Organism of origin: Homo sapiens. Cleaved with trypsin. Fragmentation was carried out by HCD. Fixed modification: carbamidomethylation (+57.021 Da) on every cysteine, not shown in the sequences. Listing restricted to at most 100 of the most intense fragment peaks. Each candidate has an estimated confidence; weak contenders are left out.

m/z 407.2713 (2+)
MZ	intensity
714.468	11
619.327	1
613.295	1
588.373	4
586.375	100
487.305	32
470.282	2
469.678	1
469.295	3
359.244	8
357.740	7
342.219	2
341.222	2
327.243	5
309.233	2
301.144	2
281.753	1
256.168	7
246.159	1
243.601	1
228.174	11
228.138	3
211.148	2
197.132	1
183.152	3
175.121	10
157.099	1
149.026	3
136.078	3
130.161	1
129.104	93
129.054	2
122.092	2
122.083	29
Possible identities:
* VKVQLAR	confident
Molecular formula: C36H68N12O9 | Theoretical neutral mass: 812.5232 Da | Matched intensity: 56% | Bonds covered: 6 of 6 | Neutral mass: 812.528 Da
Fragment matches: 586.375: y5; 487.305: y4; 228.174: b2; 714.468: y6; 175.121: y1; 359.244: y3; 357.740: y6 2+; 327.243: b3; 469.295: y4-H2O; 228.138: int(VQ); 211.148: b2-NH3; 470.282: y4-NH3; 342.219: y3-NH3; 341.222: int(VQL); 309.233: b3-H2O; 246.159: y2